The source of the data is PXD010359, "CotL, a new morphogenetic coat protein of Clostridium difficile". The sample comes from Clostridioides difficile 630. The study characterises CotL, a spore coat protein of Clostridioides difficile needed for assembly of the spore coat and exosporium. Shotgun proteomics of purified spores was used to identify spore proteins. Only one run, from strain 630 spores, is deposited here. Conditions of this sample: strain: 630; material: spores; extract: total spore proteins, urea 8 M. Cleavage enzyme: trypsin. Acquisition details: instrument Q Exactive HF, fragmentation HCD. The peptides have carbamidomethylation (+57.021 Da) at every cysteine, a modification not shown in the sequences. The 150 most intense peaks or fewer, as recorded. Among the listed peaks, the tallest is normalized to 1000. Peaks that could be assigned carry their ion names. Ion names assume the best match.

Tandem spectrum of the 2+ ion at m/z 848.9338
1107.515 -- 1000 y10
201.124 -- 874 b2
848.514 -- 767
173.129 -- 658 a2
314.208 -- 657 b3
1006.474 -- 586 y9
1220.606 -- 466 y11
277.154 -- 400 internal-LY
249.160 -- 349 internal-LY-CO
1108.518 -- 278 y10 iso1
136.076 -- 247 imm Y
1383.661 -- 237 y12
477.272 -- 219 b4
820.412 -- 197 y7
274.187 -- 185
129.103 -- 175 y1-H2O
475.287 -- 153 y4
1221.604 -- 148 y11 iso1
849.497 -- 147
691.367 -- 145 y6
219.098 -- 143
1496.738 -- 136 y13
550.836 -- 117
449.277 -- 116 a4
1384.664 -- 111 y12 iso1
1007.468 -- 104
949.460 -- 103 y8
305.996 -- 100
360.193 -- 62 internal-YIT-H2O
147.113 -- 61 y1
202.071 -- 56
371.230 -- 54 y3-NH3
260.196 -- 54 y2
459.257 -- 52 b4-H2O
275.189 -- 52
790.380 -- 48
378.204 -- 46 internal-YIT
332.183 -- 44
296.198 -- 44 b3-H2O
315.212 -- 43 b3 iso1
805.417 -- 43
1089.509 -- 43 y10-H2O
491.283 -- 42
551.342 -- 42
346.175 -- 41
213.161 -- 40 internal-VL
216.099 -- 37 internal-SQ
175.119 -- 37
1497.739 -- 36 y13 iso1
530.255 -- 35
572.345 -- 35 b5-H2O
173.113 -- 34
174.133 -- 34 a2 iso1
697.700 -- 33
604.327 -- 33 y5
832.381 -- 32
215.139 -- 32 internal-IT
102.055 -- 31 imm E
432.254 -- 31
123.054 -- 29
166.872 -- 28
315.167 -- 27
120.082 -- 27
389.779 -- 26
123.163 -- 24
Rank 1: TVLYITGEESESQIK [99%]
Calculated monoisotopic mass: 1695.8567 Da | Precursor mass error: -2.1 ppm | Explained intensity: 78% | Protein: DNA repair protein RadA (radA, Q18CB3) | Residues: 118-132 | Observed mass: 1695.853 Da | Residues whose order the peaks leave open: T1-V2, S12-Q13